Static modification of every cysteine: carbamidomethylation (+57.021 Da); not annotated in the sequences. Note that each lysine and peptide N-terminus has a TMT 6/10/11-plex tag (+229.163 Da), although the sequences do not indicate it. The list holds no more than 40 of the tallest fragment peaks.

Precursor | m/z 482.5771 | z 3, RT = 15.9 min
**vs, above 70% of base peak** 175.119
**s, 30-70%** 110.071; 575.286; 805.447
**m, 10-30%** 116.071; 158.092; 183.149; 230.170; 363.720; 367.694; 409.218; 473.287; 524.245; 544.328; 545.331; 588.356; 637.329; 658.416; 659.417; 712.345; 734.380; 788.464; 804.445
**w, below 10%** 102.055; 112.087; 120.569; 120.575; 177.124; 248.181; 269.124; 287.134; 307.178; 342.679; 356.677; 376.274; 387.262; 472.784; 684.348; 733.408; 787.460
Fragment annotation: y1 at 175.119, y3 at 409.218, y4 at 524.245, y5 at 637.329, y6 at 734.380, y6++ at 367.694, b3 at 575.286, b4 at 712.345, b4++ at 356.677, y1-NH3 at 158.092, a4 at 684.348, immonium E at 102.055, immonium H at 110.071, immonium R-NH3 at 112.087, intact tag at 230.170
Suggested sequence: TEDHPLDYAR (0.90)
Modifications: only the fixed ones; Error: -3.8 ppm; Bonds covered: 6 of 9; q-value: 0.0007; Protein match: DNA ligase (DQK91_21210, A0A6P1ZC69); Position in protein: 78-87; Taxon: Oceanidesulfovibrio marinus

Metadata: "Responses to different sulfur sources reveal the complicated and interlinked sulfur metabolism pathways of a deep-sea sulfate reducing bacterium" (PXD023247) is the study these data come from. The sample comes from Oceanidesulfovibrio marinus. Recorded for this sample: run type: fraction series; strain: CS1; material: cells. Enzyme: trypsin. Precursors were fragmented using HCD; instrument: Q Exactive Plus.